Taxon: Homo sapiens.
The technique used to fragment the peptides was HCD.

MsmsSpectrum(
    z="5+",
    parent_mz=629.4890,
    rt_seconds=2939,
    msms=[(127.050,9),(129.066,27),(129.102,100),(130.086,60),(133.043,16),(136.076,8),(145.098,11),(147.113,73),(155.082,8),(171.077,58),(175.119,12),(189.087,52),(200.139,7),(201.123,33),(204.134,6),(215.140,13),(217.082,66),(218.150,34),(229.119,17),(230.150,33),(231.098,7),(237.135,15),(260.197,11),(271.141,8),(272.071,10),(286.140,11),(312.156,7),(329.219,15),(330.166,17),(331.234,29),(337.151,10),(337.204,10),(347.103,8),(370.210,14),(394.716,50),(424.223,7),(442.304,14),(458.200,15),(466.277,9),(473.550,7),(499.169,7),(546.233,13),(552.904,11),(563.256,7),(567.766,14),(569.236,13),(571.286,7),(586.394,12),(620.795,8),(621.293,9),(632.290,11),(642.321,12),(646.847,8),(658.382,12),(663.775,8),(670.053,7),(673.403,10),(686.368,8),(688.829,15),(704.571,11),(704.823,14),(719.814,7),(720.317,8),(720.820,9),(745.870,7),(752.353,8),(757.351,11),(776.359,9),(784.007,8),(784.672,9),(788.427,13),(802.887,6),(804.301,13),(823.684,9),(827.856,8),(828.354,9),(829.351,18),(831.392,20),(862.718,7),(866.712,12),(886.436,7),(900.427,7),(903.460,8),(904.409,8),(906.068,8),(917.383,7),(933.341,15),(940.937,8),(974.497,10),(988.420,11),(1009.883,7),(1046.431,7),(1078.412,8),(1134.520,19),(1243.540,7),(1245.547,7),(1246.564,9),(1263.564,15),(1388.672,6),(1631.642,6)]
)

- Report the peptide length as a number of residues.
  27 residues long.

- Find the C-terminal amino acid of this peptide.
  K = lysine.

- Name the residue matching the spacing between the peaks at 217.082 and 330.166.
  With a residue mass of 113.084, leucine or isoleucine (L/I) matches the gap of 113.084.

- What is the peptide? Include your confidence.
  TDLTKVHTEC(cam)C(cam)HGDLLEC(cam)ADDRADLAK 99%

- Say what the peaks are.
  {"y1-18": 129.102, "y1-17": 130.086, "Imm-C(cam)": 133.043, "y1": 147.113, "a2": 189.087, "y2-18": 200.139, "y2-17": 201.123, "int LT": 215.140, "b2": 217.082, "y2": 218.150, "int DL": 229.119, "int TK": 230.150, "int TE": 231.098, "int VH": 237.135, "int GDL": 286.140, "b3-18": 312.156, "int TKV": 329.219, "b3": 330.166, "y3": 331.234, "y6^2+": 337.204, "int C(cam)AD": 347.103, "y7^2+": 394.716, "int LTKV": 442.304, "int ADDR": 458.200, "int TKVH": 466.277, "y10^2+": 567.766, "y11^2+": 632.290, "b6": 658.382, "y6": 673.403, "y12^2+": 688.829, "y7": 788.427, "y14^2+": 802.887, "b14^2+": 827.856, "b14^2+ M+1": 828.354, "y21^3+": 829.351, "y15^2+": 831.392, "y8-17": 886.436, "y8": 903.460, "b16^2+": 940.937, "y9": 974.497, "y10": 1134.520, "y21^2+": 1243.540, "y11-18": 1245.547, "y11": 1263.564}

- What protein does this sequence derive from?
  Albumin (ALB, P02768), residues 260 to 286.